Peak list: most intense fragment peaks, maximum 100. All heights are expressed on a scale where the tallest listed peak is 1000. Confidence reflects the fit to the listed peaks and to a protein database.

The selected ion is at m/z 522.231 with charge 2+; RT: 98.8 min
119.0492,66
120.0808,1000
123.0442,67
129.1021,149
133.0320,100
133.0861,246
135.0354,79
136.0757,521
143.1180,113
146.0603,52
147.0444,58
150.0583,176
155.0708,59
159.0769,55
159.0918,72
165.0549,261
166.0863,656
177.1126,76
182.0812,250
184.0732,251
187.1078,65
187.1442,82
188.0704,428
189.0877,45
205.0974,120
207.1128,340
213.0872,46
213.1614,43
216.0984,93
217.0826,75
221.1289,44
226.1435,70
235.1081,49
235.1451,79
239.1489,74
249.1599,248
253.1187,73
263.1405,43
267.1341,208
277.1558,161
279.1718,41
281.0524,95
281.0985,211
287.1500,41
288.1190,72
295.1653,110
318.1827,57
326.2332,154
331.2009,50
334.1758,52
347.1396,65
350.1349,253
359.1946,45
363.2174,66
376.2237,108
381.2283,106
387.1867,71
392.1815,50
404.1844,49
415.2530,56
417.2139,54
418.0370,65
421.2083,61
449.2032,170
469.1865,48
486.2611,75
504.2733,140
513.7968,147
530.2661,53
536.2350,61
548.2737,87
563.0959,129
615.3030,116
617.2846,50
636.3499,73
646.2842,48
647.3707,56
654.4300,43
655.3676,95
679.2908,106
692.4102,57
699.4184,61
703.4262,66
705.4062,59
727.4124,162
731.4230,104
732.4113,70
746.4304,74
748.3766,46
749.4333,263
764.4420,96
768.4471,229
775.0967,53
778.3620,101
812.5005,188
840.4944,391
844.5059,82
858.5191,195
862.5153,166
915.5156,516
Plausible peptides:
1) SFDVVSQMM, probability 95%
Modifications: none
Backbone bonds with an ion: 6 of 8
Protein match: Ephrin type-B receptor 2 (EPHB2, P29323)
Residues: 941-949
Protein's organism: Homo sapiens
Stretches of unproven order: S1-F2, S6-Q7
Fragment matches:
m/z 120.0808: imm. F
m/z 150.0583: y1
m/z 207.1128: a2
m/z 235.1081: b2
m/z 281.0985: y2
m/z 350.1349: b3
m/z 421.2083: a4
m/z 449.2032: b4
m/z 530.2661: b5-H2O
m/z 548.2737: b5
Probable co-eluting peptide: SEAVVEYVF [z=2] - y1 166.0863, b2 217.0826, b3 288.1190, b4 387.1867, b6 615.3030, b7 778.3620

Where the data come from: Sample organism: Homo sapiens. Digestion protocol: none (no protease). Mass spectrometer: Orbitrap Ascend.